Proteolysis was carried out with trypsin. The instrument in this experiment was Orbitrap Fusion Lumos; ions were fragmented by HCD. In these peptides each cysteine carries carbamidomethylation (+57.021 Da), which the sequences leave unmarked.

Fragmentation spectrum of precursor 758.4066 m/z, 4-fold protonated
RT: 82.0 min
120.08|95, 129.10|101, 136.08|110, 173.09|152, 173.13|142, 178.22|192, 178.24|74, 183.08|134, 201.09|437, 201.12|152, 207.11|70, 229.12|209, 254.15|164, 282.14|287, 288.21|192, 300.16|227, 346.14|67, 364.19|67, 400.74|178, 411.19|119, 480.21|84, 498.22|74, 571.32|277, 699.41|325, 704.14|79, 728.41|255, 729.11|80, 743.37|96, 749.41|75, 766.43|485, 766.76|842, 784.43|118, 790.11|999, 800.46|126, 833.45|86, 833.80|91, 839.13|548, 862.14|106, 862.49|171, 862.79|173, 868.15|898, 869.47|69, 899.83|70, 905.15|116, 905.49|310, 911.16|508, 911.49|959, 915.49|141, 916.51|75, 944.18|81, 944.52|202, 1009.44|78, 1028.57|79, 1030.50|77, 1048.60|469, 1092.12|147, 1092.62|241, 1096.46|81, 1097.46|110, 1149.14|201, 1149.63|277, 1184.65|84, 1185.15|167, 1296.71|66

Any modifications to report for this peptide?
No, nothing to report.

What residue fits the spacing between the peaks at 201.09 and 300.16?
The spacing comes out at 99.07. That corresponds to valine (V), residue mass 99.07.

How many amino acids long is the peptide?
It contains 28 residues.

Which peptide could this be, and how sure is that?
* EAVESFANSPLSYRPVAIALDTKGPEIR, probability 0.99

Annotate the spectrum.
120.08 -> immonium F, 136.08 -> immonium Y, 173.09 -> a_2, 173.13 -> int. LS-CO, 183.08 -> b_2-H2O, 201.09 -> b_2, 201.12 -> int. LS, 229.12 -> int. VE, 282.14 -> b_3-H2O, 288.21 -> y_2, 300.16 -> b_3, 364.19 -> int. LSY, 400.74 -> y_7++, 411.19 -> b_4-H2O, 498.22 -> b_5-H2O, 571.32 -> y_5, 699.41 -> y_6, 728.41 -> y_20+++, 766.43 -> y_21+++, 766.76 -> y_21+++ iso1, 790.11 -> y_22+++, 800.46 -> y_7, 839.13 -> y_23+++, 868.15 -> y_24+++, 911.16 -> y_25+++, 911.49 -> y_25+++ iso1, 915.49 -> y_8, 944.18 -> y_26+++, 944.52 -> y_26+++ iso1, 1028.57 -> y_9, 1048.60 -> y_19++, 1092.12 -> y_20++, 1092.62 -> y_20++ iso1, 1149.14 -> y_21++, 1184.65 -> y_22++, 1185.15 -> y_22++ iso1

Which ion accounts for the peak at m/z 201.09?
It is b_2 at m/z 201.09: the first 2 residues (EA), charge 1+.

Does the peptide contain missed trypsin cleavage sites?
1: after K23.